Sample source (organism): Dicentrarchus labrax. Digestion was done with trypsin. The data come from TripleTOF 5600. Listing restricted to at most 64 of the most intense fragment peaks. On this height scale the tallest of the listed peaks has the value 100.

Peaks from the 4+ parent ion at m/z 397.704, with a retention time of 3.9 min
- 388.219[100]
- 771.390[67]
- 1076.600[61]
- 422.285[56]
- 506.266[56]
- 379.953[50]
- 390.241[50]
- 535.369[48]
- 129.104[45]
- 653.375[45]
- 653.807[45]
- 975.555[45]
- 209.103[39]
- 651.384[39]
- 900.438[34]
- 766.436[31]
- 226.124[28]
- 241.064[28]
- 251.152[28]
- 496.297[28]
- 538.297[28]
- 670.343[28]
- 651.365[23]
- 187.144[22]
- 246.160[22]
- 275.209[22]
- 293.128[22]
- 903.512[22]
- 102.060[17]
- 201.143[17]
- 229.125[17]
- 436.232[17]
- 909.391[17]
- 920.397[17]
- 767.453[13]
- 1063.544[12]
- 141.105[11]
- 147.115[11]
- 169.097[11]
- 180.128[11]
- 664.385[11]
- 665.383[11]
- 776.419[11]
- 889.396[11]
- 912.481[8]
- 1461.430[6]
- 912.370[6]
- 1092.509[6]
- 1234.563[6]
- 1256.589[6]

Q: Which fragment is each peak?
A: 246.16: y2 +AR, 496.30: y4 +HL, 670.34: y5 +C[Propionamide], 771.39: y6 +T, 900.44: y7 +E, 653.81: y10 2+ +DKY, 506.27: y12 3+ +PI, 169.10: b2 +AP, 1092.51: b9, 229.13: y2-NH3, 141.11: a2

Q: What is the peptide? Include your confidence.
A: APIDKYETC[Propionamide]HLAR 99%